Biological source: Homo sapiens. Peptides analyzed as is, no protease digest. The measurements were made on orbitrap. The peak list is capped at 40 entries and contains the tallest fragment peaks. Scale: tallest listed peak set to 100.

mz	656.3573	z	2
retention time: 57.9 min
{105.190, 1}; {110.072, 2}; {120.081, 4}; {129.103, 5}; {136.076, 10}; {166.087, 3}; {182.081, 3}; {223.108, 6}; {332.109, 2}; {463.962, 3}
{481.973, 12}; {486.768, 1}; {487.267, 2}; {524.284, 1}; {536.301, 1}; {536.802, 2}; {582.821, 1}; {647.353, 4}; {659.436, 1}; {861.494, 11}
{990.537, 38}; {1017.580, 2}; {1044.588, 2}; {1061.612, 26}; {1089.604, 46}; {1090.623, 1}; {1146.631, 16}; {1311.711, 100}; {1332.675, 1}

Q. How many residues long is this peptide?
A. Its length is 11 residues.

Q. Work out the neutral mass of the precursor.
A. Computed: 1310.700 Da. Method: (m/z − 1.00728) × 2.

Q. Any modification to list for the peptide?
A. No, nothing to report.

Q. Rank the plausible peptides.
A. KRFKVSDEVGF (confident)

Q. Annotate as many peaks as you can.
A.
immonium F	120.081
y1	166.087
y2	223.108
internal SDE	332.109
b8-H2O++	486.768
b9-H2O++	536.301
p-H2O++	647.353
b5	659.436
b7	861.494
b8	990.537
a9	1061.612
b9	1089.604
b10	1146.631
p	1311.711

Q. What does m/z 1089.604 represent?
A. The annotation at m/z 1089.604 is b9, which stands for the first 9 residues (KRFKVSDEV), charge 1+.